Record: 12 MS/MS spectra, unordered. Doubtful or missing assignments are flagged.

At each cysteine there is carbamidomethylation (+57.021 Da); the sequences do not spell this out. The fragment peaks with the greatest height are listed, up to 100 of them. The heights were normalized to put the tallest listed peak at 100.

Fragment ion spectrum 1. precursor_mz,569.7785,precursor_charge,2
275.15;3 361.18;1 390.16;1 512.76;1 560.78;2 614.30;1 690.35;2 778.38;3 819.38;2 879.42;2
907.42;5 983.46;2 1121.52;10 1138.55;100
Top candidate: RYELSEEGR
Certainty: 0.90
Explained intensity: 87%
Backbone bonds with an ion: 4 of 8
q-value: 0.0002
Fragment annotation:
- 361.18: y3
- 560.78: precursor-H2O++
- 690.35: y6
- 778.38: b6
- 819.38: y7
- 879.42: a7
- 907.42: b7
- 1138.55: precursor

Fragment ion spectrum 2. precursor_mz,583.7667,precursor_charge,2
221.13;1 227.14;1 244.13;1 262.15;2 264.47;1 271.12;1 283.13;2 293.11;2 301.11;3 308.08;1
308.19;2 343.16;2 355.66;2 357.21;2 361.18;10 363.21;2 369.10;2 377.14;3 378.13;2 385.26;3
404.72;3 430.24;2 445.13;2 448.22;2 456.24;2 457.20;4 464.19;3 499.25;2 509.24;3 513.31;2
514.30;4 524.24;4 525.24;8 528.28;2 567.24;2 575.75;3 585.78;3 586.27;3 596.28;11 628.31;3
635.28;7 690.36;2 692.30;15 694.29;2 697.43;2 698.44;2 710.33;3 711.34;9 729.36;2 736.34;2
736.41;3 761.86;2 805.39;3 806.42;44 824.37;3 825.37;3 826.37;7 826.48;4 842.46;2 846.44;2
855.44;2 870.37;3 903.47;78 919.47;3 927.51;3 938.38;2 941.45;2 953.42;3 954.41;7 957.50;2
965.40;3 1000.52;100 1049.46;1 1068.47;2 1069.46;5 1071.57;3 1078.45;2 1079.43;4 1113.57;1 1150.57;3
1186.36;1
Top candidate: VNENWYEGR
Certainty: 0.90
Explained intensity: 10%
Backbone bonds with an ion: 5 of 8
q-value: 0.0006
Fragment annotation:
- 343.16: b3
- 355.66: y5++
- 361.18: y3
- 457.20: b4
- 524.24: y4
- 692.30: y5-H2O
- 710.33: y5
- 824.37: y6
- 953.42: y7
- 1049.46: y8-H2O

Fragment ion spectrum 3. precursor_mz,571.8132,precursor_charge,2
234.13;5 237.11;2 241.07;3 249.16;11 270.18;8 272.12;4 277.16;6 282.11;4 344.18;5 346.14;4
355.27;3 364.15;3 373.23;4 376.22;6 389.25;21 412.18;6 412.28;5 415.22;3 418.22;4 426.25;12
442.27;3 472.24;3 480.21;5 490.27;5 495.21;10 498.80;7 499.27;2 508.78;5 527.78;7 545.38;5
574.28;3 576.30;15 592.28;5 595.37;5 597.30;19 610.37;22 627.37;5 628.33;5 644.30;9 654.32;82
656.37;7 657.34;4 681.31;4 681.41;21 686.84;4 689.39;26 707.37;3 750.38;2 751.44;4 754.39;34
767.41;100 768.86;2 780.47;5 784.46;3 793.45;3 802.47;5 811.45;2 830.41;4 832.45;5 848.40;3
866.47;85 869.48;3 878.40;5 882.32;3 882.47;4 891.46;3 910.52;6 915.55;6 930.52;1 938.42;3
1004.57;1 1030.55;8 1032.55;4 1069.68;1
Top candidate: IYVIGGYTTR
Certainty: 0.90
Explained intensity: 45%
Backbone bonds with an ion: 4 of 9
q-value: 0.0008
Fragment annotation:
- 249.16: a2
- 270.18: internal VIG
- 277.16: b2
- 376.22: b3
- 597.30: y5
- 654.32: y6
- 750.38: y7-NH3
- 767.41: y7
- 866.47: y8

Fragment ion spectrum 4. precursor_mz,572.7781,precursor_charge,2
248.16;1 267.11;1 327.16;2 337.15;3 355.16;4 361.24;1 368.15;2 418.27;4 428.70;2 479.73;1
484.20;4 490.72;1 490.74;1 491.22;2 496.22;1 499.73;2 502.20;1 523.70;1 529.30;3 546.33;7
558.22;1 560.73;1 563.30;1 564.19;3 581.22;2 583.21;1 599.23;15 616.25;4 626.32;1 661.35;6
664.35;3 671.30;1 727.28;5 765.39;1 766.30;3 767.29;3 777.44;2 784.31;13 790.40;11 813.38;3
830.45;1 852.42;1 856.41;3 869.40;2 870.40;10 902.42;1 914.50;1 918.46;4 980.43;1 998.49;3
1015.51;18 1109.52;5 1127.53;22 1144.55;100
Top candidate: [-17.0265]-QDKEKQEEK
Certainty: 0.95
Explained intensity: 51%
Backbone bonds with an ion: 4 of 8
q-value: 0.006
Fragment annotation:
- 327.16: a3
- 337.15: b3-H2O
- 355.16: b3
- 484.20: b4
- 490.72: b8-H2O++
- 499.73: b8++
- 661.35: y5
- 790.40: y6
- 869.40: b7
- 980.43: b8-H2O
- 1015.51: y8-H2O
- 1144.55: precursor

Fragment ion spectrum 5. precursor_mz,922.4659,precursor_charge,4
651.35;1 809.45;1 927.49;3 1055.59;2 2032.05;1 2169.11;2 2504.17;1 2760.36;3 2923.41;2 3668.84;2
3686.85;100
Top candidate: LVRPEVDVMCTAFHDNEETFLKKYLYEIAR
Certainty: 0.90
Explained intensity: 98%
Backbone bonds with an ion: 8 of 29
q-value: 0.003
Fragment annotation:
- 651.35: y5
- 809.45: b7
- 927.49: y7
- 1055.59: y8
- 2032.05: y16
- 2169.11: y17
- 2504.17: b21
- 2760.36: b23
- 2923.41: b24
- 3686.85: precursor

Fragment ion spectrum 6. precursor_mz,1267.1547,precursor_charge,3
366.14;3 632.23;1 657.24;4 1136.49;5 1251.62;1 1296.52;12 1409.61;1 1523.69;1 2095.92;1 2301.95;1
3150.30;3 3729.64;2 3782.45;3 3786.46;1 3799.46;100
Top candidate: CVENECVCDEGFTGEDCSELICPNDCFDRGR
Certainty: 0.60
Fragment annotation:
- 632.23: b5
- 1136.49: y9
- 1296.52: y10
- 1409.61: y11
- 3799.46: precursor

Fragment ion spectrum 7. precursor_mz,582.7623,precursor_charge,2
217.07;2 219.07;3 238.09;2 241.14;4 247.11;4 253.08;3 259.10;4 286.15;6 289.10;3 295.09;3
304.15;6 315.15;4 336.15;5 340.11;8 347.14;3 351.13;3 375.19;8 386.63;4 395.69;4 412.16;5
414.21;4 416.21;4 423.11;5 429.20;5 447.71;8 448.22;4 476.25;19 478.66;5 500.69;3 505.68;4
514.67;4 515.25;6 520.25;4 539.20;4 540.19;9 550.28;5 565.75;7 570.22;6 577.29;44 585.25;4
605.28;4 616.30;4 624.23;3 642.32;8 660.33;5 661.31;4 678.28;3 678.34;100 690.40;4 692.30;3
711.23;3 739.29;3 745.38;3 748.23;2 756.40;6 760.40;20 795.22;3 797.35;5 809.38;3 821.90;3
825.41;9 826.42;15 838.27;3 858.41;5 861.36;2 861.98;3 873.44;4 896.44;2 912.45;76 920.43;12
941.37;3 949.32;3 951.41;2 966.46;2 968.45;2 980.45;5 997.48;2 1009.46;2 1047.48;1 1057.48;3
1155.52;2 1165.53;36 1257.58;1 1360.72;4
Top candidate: unassigned

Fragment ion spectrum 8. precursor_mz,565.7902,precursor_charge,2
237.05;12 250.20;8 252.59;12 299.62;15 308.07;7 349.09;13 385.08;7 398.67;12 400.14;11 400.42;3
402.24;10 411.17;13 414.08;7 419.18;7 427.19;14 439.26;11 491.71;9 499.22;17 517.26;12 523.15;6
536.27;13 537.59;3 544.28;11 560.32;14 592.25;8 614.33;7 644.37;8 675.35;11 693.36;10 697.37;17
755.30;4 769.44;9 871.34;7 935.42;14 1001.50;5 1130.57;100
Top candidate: no reliable match

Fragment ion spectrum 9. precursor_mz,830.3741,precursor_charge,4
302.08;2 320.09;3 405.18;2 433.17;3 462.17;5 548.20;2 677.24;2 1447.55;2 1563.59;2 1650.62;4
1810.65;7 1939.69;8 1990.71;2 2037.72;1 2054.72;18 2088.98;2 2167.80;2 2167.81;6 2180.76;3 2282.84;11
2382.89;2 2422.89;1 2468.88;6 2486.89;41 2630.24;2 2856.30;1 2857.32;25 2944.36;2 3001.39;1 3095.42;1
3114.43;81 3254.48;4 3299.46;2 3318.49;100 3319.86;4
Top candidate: unknown

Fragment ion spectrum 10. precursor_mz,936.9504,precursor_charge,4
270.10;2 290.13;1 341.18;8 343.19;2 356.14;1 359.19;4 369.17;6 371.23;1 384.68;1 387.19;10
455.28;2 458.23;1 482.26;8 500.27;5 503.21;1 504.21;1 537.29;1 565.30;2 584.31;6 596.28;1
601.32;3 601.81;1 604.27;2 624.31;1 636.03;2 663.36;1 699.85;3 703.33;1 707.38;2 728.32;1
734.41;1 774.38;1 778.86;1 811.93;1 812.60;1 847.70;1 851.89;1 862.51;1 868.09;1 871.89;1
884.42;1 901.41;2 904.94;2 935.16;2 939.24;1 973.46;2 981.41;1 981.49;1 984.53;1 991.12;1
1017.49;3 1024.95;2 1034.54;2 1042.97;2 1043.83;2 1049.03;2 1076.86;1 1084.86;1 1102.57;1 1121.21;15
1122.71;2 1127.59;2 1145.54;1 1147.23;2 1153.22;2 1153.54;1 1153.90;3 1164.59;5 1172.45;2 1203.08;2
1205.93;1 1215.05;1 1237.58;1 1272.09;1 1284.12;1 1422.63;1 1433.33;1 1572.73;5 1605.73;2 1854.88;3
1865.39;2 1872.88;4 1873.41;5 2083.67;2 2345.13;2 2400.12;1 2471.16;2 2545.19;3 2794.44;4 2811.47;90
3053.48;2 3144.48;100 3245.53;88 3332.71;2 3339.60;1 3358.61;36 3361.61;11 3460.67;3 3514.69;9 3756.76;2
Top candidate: ETGVITPEEFVAAGDHLVHHCPTWQWATGEELK
Certainty: 0.90
Explained intensity: 52%
Backbone bonds with an ion: 11 of 32
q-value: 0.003
Fragment annotation:
- 356.14: internal PEE
- 369.17: b4-H2O
- 371.23: y3-H2O
- 387.19: b4
- 458.23: y8-H2O++
- 482.26: b5-H2O
- 500.27: b5
- 601.32: b6
- 624.31: y10++
- 871.89: y14++
- 973.46: y25+++
- 1153.22: y30+++
- 1205.93: y32+++
- 1272.09: y22++
- 1572.73: y27++
- 1605.73: y13
- 3144.48: y27
- 3245.53: y28
- 3358.61: y29
- 3514.69: y31

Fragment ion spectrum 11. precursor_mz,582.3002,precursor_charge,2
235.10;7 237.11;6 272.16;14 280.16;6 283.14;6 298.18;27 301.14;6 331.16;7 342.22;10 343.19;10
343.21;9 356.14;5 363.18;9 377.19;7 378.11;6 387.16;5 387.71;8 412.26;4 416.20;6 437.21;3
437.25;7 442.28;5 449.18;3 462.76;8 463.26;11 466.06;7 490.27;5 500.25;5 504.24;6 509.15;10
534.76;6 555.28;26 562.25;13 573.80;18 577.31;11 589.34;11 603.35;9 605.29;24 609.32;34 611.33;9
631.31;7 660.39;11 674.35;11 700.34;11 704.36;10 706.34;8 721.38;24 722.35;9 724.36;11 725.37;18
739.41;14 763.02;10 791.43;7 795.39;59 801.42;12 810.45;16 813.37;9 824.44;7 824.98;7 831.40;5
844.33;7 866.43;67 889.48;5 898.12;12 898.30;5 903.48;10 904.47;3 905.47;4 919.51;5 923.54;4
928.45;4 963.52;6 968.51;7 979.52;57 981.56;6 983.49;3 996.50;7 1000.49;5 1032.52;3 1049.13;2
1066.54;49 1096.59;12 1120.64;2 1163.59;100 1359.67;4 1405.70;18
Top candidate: no confident match

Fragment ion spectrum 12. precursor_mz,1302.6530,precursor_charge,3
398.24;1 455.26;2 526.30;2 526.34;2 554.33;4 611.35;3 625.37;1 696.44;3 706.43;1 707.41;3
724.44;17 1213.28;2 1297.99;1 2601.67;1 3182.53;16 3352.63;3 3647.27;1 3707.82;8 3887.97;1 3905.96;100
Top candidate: VVAQGVGIPEDSIFTMADRGECVPGEQEPEPILIPR
Certainty: 0.60
Fragment annotation:
- 398.24: b4
- 455.26: b5
- 526.34: a6
- 554.33: b6
- 611.35: b7
- 696.44: a8
- 706.43: b8-H2O
- 707.41: b8-NH3
- 724.44: b8
- 3182.53: y28
- 3352.63: y30
- 3707.82: y34
- 3905.96: precursor

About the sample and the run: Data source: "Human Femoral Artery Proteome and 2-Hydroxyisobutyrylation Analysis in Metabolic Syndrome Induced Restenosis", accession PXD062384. The origin of the sample is Homo sapiens. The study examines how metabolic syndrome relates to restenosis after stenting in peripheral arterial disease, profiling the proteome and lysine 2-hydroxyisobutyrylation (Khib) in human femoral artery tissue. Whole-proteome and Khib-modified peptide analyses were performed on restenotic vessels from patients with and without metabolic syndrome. Protein cleavage by trypsin. Spectrometer: timsTOF Pro. Fragment peaks have been charge-reduced to 1+ wherever their charge could be determined.